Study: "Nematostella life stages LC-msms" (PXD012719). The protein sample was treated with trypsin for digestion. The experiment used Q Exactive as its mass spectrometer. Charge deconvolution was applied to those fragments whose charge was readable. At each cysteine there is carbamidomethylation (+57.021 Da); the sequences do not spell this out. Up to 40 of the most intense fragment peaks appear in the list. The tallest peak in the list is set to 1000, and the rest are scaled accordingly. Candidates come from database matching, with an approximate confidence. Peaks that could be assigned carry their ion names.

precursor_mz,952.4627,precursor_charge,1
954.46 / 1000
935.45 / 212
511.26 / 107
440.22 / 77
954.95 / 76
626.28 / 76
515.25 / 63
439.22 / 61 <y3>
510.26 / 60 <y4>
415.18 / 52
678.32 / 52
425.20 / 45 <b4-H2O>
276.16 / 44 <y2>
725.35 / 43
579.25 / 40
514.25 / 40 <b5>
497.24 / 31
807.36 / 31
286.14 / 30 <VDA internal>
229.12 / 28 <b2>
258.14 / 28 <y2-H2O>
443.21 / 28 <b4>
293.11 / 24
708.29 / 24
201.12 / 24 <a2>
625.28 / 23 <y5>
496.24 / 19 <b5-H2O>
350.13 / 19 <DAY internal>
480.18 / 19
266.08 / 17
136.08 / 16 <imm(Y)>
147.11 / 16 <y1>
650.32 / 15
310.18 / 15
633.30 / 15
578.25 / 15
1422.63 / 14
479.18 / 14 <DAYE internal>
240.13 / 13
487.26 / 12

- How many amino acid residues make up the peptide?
  A total of 8 residues.

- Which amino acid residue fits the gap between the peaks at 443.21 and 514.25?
  Difference 71.04, in line with alanine (A) (residue mass 71.04).

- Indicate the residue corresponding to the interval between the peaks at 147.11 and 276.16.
  With a residue mass of 129.04, glutamate (E) matches the gap of 129.05.

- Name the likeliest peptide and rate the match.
  EVVDAYEK
Confidence in the match: 99%

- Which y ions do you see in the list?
  y1, y2, y3, y4 and y5.

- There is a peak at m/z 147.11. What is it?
  At m/z 147.11: y1, corresponding to the last residue (K), charge 1+.

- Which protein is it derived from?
  Amidohydrolase 3 domain-containing protein (NEMVEDRAFT_v1g202708, A7RVE1), residues 365 to 372 (other genes whose proteins hold it: 3).

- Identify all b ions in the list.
  b2, b4 and b5.